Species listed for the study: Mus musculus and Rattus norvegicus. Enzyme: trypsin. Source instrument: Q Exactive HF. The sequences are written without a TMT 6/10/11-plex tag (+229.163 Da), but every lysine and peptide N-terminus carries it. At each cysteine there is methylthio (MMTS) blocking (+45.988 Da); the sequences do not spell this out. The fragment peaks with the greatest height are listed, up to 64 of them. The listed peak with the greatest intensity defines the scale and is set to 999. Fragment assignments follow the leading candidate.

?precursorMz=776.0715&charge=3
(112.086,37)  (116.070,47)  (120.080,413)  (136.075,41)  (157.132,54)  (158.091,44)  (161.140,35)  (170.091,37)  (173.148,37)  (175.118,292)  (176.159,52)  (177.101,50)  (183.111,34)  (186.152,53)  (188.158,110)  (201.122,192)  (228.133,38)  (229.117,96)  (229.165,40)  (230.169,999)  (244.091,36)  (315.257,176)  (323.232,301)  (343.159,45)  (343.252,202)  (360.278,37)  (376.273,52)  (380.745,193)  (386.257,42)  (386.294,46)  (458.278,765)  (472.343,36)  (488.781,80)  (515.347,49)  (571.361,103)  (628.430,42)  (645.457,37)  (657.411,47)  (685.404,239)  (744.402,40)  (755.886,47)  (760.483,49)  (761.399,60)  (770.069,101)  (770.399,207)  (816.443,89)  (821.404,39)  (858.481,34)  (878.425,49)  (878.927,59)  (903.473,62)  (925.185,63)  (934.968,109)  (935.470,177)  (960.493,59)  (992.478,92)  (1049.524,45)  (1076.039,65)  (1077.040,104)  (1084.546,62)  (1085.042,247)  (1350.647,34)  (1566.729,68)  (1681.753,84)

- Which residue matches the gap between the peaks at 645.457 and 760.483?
  Peak-to-peak difference 115.026; matches aspartate (D), residue mass 115.027.

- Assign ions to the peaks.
  y1 +R	175.118
y3 +LK	645.457
y3++	323.232
y4 +D	760.483
y4++	380.745
y6++ +TD	488.781
y11++	755.886
y12++ +M	821.404
y13++ +N	878.425
y14++ +I	934.968
y15++ +D	992.478
b1 +I	343.252
b2 +D	458.278
b3 +I	571.361
b4 +N	685.404
b5 +M	816.443
b6 +S	903.473
b7 +G	960.493
b10 +FNE	1350.647
b12 +TD	1566.729
b13 +D	1681.753
y1-NH3	158.091
y2-NH3	515.347
y3-NH3	628.430
y5-NH3	858.481
a1	315.257
a4	657.411
parent-H2O+++	770.069
parent-NH3+++	770.399
DI-CO internal	201.122
IN internal	228.133
DI internal	229.117
NE internal	244.091
DIN internal	343.159
R-NH3 immonium	112.086
F immonium	120.080
tag ion	230.169
y13++ iso1	878.927
y14++ iso1	935.470

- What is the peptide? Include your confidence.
  1) IDINMSGFNETDDLKR [high]

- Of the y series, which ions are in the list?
  y1, y3, y4, y6, y11, y12, y13, y14 and y15.

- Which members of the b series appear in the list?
  b1, b2, b3, b4, b5, b6, b7, b10, b12 and b13.